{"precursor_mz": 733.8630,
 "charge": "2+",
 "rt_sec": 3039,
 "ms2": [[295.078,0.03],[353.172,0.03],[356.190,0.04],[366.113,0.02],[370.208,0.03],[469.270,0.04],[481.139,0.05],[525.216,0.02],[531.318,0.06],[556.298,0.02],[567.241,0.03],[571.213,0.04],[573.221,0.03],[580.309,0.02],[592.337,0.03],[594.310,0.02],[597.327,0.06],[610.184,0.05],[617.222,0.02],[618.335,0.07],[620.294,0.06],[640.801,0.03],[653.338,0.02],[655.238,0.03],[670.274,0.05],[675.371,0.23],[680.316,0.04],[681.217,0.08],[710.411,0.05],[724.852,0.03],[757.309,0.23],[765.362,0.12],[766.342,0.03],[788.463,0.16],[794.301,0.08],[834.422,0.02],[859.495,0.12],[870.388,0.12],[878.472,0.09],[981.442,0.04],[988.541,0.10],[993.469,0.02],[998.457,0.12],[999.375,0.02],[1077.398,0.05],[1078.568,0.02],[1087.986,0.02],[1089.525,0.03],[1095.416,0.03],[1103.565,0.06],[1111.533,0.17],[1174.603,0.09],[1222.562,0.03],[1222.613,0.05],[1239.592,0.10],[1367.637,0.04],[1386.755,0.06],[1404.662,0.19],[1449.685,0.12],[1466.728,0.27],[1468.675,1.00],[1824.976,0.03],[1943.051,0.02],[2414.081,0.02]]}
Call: VQQLQISVDQHGD
How sure: 0.99
Theoretical neutral mass: 1465.7161 Da | Bond coverage: 8 of 12 | Taxon: Homo sapiens | Measured neutral mass: 1465.711 Da | Termini: one end was not made by the enzyme | Order not fixed by the main ion series: D9-D13
Peak labels: 356.19 -> b3 | 370.21 -> internal QQL | 469.27 -> b4 | 571.21 -> y5 | 580.31 -> b5-17 | 597.33 -> b5 | 620.29 -> y11(2+) | 670.27 -> y6 | 710.41 -> b6 | 724.85 -> prec-18(2+) | 757.31 -> y7 | 870.39 -> y8 | 981.44 -> y9-17 | 998.46 -> y9 | 1111.53 -> y10 | 1222.56 -> y11-17 | 1239.59 -> y11 | 1367.64 -> y12

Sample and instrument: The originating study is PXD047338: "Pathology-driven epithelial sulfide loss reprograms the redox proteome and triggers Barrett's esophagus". Sample: Homo sapiens. The sample: material: esophageal biopsy. Digested with trypsin. MS instrument: timsTOF Pro 2.